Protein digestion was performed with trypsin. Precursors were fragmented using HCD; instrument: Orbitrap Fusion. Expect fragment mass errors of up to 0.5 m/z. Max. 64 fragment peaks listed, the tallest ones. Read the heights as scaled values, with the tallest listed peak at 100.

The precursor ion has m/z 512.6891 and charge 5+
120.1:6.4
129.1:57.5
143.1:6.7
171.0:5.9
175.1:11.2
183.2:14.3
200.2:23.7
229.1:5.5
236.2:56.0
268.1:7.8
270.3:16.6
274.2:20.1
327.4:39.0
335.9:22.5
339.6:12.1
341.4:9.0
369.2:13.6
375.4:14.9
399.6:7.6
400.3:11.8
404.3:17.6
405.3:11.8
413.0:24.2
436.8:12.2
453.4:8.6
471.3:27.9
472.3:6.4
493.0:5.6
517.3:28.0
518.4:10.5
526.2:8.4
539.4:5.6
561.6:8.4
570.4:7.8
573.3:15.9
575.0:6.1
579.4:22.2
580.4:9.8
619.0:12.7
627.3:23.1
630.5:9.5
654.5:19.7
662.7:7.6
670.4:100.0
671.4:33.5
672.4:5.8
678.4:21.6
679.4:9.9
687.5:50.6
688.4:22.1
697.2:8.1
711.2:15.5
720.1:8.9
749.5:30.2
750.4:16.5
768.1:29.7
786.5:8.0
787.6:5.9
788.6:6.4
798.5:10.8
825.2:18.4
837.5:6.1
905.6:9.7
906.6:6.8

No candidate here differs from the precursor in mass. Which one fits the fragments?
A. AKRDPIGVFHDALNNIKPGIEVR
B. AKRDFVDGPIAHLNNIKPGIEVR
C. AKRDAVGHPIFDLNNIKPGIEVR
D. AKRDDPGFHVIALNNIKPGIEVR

It's A: AKRDPIGVFHDALNNIKPGIEVR. Matched b and y ions by option: 31 for A, 22 for B, 22 for C and 25 for D.

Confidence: 0.99
Annotation:
670.4,y6
236.2,b4++
671.4,y6 iso1
768.1,b14++
471.3,b4
200.2,b2
627.3,y17+++ or y11++
335.9,y6++
274.2,y2
654.5,b12++
825.2,b15++
573.3,y5
711.2,b13++ or y13-H2O++
183.2,b2-NH3
619.0,b11++
175.1,y1
798.5,y7
341.4,b6++
720.1,y13++ or b20+++
453.4,b4-H2O
526.2,y14+++
570.4,y10++
662.7,y12++
788.6,y14++
120.1,F immonium
472.3,b4 iso1
837.5,b8
575.0,y15+++
493.0,b9++